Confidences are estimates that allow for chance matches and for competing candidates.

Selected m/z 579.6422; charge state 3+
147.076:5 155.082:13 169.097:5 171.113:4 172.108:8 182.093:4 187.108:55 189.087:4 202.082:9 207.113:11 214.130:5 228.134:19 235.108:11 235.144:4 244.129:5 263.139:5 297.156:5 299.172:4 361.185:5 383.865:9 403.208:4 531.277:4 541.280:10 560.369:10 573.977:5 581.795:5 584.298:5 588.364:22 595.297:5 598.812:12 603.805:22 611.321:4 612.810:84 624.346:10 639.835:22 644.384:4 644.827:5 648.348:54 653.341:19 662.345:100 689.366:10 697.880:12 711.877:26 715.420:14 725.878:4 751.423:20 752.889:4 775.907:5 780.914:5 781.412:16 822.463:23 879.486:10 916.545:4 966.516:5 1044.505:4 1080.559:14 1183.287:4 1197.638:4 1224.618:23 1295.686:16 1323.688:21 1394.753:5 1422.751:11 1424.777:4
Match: GRKFVYAGSNSGVVQAP (very strong, 99%)
Modified residues: none; Calculated monoisotopic mass: 1735.9006 Da; Precursor mass error: +2.4 ppm; Share of listed intensity explained: 67%; Backbone bonds with an ion: 12 of 16; Taxon: Mus musculus; Residues whose order the peaks leave open: G1-R2, K3-V5, A16-P17
Assignments: 169.097 y2-H2O, 187.108 y2, 202.082 internal SN, 207.113 internal YA-CO, 214.130 b2, 228.134 internal VQ, 235.108 internal YA, 235.144 internal VY-CO, 244.129 internal SGV, 263.139 internal VY, 297.156 y3-H2O, 299.172 internal VQA, 560.369 a5, 584.298 b11^2, 588.364 b5, 603.805 b12-H2O^2, 612.810 b12^2, 653.341 b13-H2O^2, 662.345 b13^2, 711.877 b14^2, 751.423 b6, 775.907 b15^2, 822.463 b7, 879.486 b8, 966.516 b9, 1080.559 b10, 1224.618 b12, 1295.686 a13, 1323.688 b13, 1394.753 a14, 1422.751 b14

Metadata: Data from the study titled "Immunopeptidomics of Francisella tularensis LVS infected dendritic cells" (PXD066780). Prep note: protease digestion skipped. Note that the instrument was Q Exactive.